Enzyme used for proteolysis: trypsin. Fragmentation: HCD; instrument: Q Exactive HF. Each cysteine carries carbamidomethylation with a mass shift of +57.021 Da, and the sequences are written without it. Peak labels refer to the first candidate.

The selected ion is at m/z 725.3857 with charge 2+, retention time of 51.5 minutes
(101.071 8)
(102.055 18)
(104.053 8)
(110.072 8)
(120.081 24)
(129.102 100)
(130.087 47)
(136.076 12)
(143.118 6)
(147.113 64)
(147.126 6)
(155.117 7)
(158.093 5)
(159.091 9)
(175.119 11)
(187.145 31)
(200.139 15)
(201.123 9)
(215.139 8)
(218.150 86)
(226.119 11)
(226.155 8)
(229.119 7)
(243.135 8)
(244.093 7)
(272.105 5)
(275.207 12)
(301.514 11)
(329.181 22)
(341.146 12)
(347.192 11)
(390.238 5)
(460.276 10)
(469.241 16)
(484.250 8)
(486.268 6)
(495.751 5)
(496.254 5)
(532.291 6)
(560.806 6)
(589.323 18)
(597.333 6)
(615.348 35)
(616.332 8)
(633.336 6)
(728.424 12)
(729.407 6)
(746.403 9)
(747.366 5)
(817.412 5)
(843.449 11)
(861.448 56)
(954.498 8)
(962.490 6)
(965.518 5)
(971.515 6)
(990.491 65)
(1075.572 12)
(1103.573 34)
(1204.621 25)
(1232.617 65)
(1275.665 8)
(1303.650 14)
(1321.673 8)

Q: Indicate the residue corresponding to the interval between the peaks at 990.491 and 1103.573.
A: The two peaks differ by 113.082; this matches leucine or isoleucine (L/I), residue mass 113.084.

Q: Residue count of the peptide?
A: 12 residues in total.

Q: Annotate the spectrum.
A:
129.102,y1-H2O
218.150,y2
990.491,b8
1232.617,b10
147.113,y1
861.448,b7
130.087,y1-NH3
1103.573,b9
187.145,a2
1204.621,a10
120.081,F immonium
329.181,y3-H2O
102.055,E immonium
589.323,y5
469.241,b4-NH3
200.139,y2-H2O
1303.650,b11
347.192,y3
460.276,y4
201.123,y2-NH3
215.139,b2
1275.665,a11
243.135,internal-EL
229.119,internal-ID
486.268,b4
560.806,y9++
532.291,internal-IDRF
633.336,b5
962.490,a8
496.254,b8++ 13C
495.751,b8++

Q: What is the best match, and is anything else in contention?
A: TIDRFLDELEAK
Reliability: confident